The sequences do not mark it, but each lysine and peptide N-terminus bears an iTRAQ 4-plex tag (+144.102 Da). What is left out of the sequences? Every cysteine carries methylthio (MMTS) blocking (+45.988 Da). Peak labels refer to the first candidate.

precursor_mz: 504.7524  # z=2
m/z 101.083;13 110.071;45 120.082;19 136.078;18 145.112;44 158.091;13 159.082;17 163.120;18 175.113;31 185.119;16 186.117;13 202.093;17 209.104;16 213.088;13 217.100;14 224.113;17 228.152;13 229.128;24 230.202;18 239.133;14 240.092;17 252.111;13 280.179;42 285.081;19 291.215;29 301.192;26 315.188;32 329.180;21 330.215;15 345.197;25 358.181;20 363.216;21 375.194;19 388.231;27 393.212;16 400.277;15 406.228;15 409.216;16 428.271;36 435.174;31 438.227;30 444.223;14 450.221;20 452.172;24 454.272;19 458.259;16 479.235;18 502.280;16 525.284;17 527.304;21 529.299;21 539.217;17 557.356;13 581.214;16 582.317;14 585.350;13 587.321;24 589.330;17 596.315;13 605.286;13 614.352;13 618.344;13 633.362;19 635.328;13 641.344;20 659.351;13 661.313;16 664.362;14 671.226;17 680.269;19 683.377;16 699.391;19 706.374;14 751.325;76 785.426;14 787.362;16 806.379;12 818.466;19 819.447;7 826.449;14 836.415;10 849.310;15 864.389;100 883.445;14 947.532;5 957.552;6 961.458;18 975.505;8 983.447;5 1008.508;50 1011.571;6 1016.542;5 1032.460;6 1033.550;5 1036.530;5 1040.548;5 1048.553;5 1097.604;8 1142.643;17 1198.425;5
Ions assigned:
m/z 452.172: y4
m/z 581.214: y5 +E
m/z 751.325: y7 +AV
m/z 614.352: b5
m/z 158.091: y1-NH3
m/z 229.128: y2-NH3
m/z 230.202: a1
m/z 1008.508: prec
Sequence: LAVEGCAR - high, 90%
Elemental formula: C38[13C]3H73N12[15N]O12S2; Calculated monoisotopic mass: 1007.5014 Da; Bonds covered: 4 of 7; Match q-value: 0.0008

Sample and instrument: The sample under study is from Acidithiobacillus ferrooxidans ATCC 53993. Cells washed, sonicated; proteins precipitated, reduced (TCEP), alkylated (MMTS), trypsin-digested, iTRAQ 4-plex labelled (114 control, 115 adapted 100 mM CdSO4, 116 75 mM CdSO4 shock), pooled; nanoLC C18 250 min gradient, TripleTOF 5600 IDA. Experimental condition: strain: ATCC 53993; material: cells; itraq mix: control (114), adapted to 100 mM CdSO4 (115), 60 min shock in 75 mM CdSO4 (116). enzyme=trypsin. Instrument = TripleTOF 5600.